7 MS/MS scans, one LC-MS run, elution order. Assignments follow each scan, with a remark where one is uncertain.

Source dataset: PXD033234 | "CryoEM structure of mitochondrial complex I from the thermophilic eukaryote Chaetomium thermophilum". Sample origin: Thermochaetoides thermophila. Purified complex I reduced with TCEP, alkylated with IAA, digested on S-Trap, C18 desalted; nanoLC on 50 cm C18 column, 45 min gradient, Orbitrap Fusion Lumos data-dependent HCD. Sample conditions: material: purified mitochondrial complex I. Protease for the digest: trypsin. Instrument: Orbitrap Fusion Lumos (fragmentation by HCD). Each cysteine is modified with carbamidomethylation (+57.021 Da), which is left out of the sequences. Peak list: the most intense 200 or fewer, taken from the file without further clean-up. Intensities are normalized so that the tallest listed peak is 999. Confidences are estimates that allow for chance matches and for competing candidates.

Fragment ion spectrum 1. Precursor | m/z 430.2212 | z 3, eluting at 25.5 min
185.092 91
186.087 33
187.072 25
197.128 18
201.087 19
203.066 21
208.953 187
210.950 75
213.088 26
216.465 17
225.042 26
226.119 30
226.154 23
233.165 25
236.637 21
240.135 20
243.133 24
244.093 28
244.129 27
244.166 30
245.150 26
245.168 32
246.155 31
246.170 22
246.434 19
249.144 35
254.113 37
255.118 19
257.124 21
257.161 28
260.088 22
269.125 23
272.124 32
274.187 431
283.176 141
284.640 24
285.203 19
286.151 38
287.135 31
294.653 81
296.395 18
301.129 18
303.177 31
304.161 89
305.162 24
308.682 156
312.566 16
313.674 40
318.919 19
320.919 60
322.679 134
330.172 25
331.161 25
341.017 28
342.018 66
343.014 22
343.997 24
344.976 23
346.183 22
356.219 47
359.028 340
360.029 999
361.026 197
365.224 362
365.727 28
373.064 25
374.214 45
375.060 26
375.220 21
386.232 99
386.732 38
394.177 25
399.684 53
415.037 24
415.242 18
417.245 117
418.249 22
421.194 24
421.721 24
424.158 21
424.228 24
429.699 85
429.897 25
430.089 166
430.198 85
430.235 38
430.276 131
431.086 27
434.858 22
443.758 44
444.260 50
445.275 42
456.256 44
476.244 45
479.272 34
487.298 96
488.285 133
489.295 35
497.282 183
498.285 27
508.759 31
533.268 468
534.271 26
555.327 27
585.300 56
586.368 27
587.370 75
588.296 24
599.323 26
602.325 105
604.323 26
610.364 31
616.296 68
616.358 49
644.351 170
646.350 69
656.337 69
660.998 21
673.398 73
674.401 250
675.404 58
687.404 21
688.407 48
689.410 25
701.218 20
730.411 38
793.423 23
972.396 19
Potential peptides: {"SDKEGVANALER": 0.90}
From protein: Fatty acid oxygenase-like protein (CTHT_0019380, G0S322)
Residues whose order the peaks leave open: S1-D2, E4-V6, E11-R12
Assigned peaks: 304.161 (y2 +ER), 417.245 (y3 +L), 488.285 (y4 +A), 602.325 (y5 +N), 203.066 (b2 +SD), 331.161 (b3 +K), 616.296 (b6 +EGV), 286.151 (y2-H2O), 287.135 (y2-NH3), 585.300 (y5-NH3), 656.337 (y6-NH3), 588.296 (a6), 305.162 (y2 isotope), 418.249 (y3 isotope)
Probable co-eluting peptide: ARVEVEDWKR, charge 3, m/z 429.90; its peaks: 456.256 (b4), 489.295 (y3), 555.327 (b5), 604.323 (y4)

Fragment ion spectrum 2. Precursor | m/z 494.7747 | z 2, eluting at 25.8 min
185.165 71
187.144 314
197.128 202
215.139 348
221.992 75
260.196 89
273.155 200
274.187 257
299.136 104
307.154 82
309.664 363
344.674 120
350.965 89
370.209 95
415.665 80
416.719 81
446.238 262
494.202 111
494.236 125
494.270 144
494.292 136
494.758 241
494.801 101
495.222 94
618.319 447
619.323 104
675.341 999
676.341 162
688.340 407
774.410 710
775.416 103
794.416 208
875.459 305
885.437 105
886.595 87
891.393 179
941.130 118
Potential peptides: {"ITVGPSATSR": 0.90}
From protein: alpha-1,3-glucan synthase (CTHT_0020670, G0S3E0)
Residues whose order the peaks leave open: P5-R10
Assigned peaks: 618.319 (y6), 309.664 (y6^2+), 675.341 (y7 +G), 774.410 (y8 +V), 875.459 (y9 +T), 215.139 (b2 +IT), 197.128 (b2-H2O), 187.144 (a2), 619.323 (y6 isotope), 676.341 (y7 isotope), 775.416 (y8 isotope)

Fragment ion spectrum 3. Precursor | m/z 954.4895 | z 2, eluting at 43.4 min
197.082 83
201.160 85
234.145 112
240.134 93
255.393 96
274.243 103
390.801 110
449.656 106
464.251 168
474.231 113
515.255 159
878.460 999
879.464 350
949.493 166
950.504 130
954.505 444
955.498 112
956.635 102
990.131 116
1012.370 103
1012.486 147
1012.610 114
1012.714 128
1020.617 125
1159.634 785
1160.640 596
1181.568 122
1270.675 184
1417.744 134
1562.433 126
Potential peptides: {"TSFGVEQPLAPGFTEISK": 0.60, "something else": 0.40}
Assigned peaks: 234.145 (y2 +SK), 878.460 (y8), 949.493 (y9 +A), 1159.634 (y11 +PL), 1270.675 (y12-NH3), 474.231 (b5-H2O), 879.464 (y8 isotope), 950.504 (y9 isotope), 1160.640 (y11 isotope)

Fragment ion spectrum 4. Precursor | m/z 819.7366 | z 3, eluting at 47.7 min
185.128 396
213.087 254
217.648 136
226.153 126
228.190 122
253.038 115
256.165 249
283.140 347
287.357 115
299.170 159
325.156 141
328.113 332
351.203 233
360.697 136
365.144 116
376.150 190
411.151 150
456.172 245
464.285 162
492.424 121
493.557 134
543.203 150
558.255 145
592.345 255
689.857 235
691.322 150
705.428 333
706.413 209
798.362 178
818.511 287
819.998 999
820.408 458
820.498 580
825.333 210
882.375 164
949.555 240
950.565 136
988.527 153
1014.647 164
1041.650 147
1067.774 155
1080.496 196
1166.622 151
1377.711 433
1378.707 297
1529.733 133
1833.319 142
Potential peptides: {"AIAPDDQSPGQPDDTMLIQIGFK": 0.90}
From protein: Uncharacterized protein (CTHT_0030690, G0S448)
Residues whose order the peaks leave open: A1-I2, P4-S8, P9-Q11, P12-T15, M16-L17, G21-K23
Assigned peaks: 351.203 (y3 +GFK), 464.285 (y4 +I), 592.345 (y5 +Q), 705.428 (y6 +I), 949.555 (y8 +ML), 1377.711 (y12), 185.128 (b2 +AI), 256.165 (b3 +A), 798.362 (b8), 1080.496 (b11 +PGQ), 283.140 (int. PGQ), 299.170 (int. QIG), 328.113 (int. PDD), 456.172 (int. PDDQ), 543.203 (int. PDDQS), 950.565 (y8 isotope), 1378.707 (y12 isotope)

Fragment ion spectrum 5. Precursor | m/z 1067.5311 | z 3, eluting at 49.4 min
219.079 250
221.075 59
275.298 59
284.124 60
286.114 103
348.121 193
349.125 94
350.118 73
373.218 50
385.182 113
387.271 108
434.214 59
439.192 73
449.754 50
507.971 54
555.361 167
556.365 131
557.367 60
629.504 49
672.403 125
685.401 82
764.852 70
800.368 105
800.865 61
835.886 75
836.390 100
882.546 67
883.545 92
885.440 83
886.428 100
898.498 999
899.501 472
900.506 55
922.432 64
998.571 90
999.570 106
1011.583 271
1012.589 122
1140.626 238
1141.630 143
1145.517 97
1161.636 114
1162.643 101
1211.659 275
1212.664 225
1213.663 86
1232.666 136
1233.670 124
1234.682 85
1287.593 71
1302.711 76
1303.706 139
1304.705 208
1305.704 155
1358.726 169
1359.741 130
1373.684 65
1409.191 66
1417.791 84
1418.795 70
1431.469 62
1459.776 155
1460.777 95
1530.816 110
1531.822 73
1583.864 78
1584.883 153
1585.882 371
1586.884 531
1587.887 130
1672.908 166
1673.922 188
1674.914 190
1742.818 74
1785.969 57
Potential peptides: {"NGNVAWSRPEGMTAGAAATFAEIPEGLDLVR": 0.90}
From protein: ER membrane protein complex subunit 1 (CTHT_0014680, G0S1S9)
Residues whose order the peaks leave open: N1-N3, A5-R8, P9-G15, P24-E25, G26-D28, L29-R31
Assigned peaks: 387.271 (y3 +LVR), 672.403 (y6 +GLD), 898.498 (y8 +PE), 449.754 (y8^2+), 1011.583 (y9 +I), 1140.626 (y10 +E), 1211.659 (y11 +A), 1358.726 (y12 +F), 1459.776 (y13 +T), 1530.816 (y14 +A), 286.114 (b3 +NGN), 385.182 (b4 +V), 885.440 (b8), 764.852 (b15^2+), 800.368 (b16^2+ +A), 835.886 (b17^2+ +A), 439.192 (b5-NH3), 434.214 (b8-H2O^2+), 284.124 (int. PEG), 800.865 (b16^2+ isotope), 836.390 (b17^2+ isotope), 899.501 (y8 isotope), 900.506 (y8 2nd isotope), 1012.589 (y9 isotope), 1141.630 (y10 isotope), 1212.664 (y11 isotope), 1213.663 (y11 2nd isotope), 1359.741 (y12 isotope), 1460.777 (y13 isotope), 1531.822 (y14 isotope)

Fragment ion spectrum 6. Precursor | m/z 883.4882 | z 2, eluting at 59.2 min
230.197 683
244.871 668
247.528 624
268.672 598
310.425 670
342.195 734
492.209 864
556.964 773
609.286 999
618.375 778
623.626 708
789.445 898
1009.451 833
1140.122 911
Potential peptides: {"(-17.03)-QPETAVLAALLGGQSSIK": 0.60, "something else": 0.40}
Assigned peaks: 789.445 (y8), 609.286 (b6), 492.209 (b5-H2O)

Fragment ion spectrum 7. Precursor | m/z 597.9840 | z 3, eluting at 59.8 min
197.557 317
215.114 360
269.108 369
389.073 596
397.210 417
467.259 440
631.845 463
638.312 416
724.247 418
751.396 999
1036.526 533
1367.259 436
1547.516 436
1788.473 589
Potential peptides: {"EALTELVDAVIDNYVK": 0.60, "something else": 0.40}
Assigned peaks: 638.312 (y5), 751.396 (y6 +I), 1036.526 (y9 +DAV), 397.210 (b4-H2O)